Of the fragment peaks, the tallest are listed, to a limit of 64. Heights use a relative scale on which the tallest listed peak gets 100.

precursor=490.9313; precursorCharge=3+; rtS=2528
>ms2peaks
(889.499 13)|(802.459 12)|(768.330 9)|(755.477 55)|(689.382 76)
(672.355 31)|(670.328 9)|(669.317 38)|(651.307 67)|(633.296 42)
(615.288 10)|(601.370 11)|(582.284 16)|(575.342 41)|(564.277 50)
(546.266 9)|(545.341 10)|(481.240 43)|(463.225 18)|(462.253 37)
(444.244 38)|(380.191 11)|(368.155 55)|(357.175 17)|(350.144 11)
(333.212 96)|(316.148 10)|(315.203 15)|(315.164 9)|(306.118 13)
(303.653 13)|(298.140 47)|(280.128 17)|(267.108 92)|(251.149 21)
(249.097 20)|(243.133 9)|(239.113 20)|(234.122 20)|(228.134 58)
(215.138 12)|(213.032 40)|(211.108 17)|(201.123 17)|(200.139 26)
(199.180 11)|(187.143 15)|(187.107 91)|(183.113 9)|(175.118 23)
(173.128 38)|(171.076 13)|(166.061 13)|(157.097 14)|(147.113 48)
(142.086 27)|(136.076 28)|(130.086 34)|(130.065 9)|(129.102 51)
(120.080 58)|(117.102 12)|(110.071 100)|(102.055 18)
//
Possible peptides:
#1 HETLTSLNLEK[Carboxymethyl]K, probability 75%
Peak annotations: 102.055 = imm(E), 110.071 = imm(H), 129.102 = y1-H2O, 130.086 = y1-NH3, 147.113 = y1, 173.128 = internal SL-CO, 183.113 = internal SL-H2O, 187.143 = internal TL-CO, 200.139 = internal LN-CO, 201.123 = internal SL, 215.138 = internal TL, 228.134 = internal LN, 239.113 = a2, 243.133 = internal LE, 249.097 = b2-H2O, 267.108 = b2, 298.140 = internal EK[Carboxymethyl]-H2O, 315.164 = internal SLN, 315.203 = y2-H2O, 316.148 = internal EK[Carboxymethyl], 333.212 = y2, 350.144 = b3-H2O, 357.175 = internal NLE, 368.155 = b3, 444.244 = y3-H2O, 462.253 = y3, 463.225 = b4-H2O, 481.240 = b4, 564.277 = b5-H2O, 575.342 = y4, 582.284 = b5, 651.307 = b6-H2O, 669.317 = b6, 672.355 = y5-NH3, 689.382 = y5, 802.459 = y6, 889.499 = y7

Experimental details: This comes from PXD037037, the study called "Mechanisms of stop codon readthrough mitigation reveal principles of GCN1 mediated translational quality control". The study's record names Caenorhabditis elegans and Homo sapiens. Enzymatic digestion was performed using trypsin. The peptide ions were fragmented by HCD; the mass spectrometer was Q Exactive HF.